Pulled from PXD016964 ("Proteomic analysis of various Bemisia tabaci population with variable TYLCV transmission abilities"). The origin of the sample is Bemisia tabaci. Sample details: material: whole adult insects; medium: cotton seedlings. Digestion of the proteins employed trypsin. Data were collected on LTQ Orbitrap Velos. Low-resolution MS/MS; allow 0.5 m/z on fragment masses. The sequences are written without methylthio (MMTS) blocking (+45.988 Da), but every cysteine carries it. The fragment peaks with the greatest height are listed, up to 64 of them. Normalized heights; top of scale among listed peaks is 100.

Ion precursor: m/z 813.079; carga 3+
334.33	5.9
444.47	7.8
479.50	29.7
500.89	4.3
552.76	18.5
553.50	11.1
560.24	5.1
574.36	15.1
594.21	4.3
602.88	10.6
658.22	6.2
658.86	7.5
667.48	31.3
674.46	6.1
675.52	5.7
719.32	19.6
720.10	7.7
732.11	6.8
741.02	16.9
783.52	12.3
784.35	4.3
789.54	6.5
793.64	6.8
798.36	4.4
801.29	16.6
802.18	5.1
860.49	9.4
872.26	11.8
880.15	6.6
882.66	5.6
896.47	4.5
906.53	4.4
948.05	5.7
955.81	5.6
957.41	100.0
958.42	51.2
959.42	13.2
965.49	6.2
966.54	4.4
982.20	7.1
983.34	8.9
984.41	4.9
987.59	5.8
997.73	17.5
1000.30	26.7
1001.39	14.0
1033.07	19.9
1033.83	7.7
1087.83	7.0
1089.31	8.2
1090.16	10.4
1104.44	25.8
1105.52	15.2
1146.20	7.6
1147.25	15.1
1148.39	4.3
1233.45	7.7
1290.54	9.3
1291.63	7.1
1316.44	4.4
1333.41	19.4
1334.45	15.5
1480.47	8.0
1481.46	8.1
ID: ITGATNNEAQFGEFPWMVAILK
Match confidence: 90%
Formula: C112H169N27O32S
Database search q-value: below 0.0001
From protein: Phenoloxidase-activating factor 2 (BEMITA_LOCUS2622, A0A9P0F0H0)
Location: 152-173
Species: Bemisia tabaci
Residues whose order the peaks leave open: I1-E8, W16-A19, L21-K22
Marked peaks:
334.33	5.9 <none>
444.47	7.8 <none>
479.50	29.7 <none>
500.89	4.3 <none>
552.76	18.5 <y9++>
553.50	11.1 <none>
560.24	5.1 <none>
574.36	15.1 <b11++>
594.21	4.3 <none>
602.88	10.6 <b12++>
658.22	6.2 <b13-H2O++>
658.86	7.5 <none>
667.48	31.3 <b13++>
674.46	6.1 <none>
675.52	5.7 <none>
719.32	19.6 <y12++>
720.10	7.7 <none>
732.11	6.8 <none>
741.02	16.9 <b14++>
783.52	12.3 <y13++>
784.35	4.3 <none>
789.54	6.5 <none>
793.64	6.8 <none>
798.36	4.4 <none>
801.29	16.6 <b8>
802.18	5.1 <b8 13C>
860.49	9.4 <y7>
872.26	11.8 <b9>
880.15	6.6 <none>
882.66	5.6 <none>
896.47	4.5 <none>
906.53	4.4 <none>
948.05	5.7 <none>
955.81	5.6 <none>
957.41	100.0 <y8>
958.42	51.2 <y8 13C>
959.42	13.2 <none>
965.49	6.2 <none>
966.54	4.4 <none>
982.20	7.1 <none>
983.34	8.9 <b10-NH3>
984.41	4.9 <b10-NH3 13C>
987.59	5.8 <none>
997.73	17.5 <y17++ or b18++>
1000.30	26.7 <b10>
1001.39	14.0 <b10 13C>
1033.07	19.9 <b19++>
1033.83	7.7 <none>
1087.83	7.0 <none>
1089.31	8.2 <b20++>
1090.16	10.4 <none>
1104.44	25.8 <y9>
1105.52	15.2 <y9 13C>
1146.20	7.6 <none>
1147.25	15.1 <b11>
1148.39	4.3 <b11 13C>
1233.45	7.7 <y10>
1290.54	9.3 <y11>
1291.63	7.1 <y11 13C>
1316.44	4.4 <b13-NH3>
1333.41	19.4 <b13>
1334.45	15.5 <b13 13C>
1480.47	8.0 <b14>
1481.46	8.1 <b14 13C>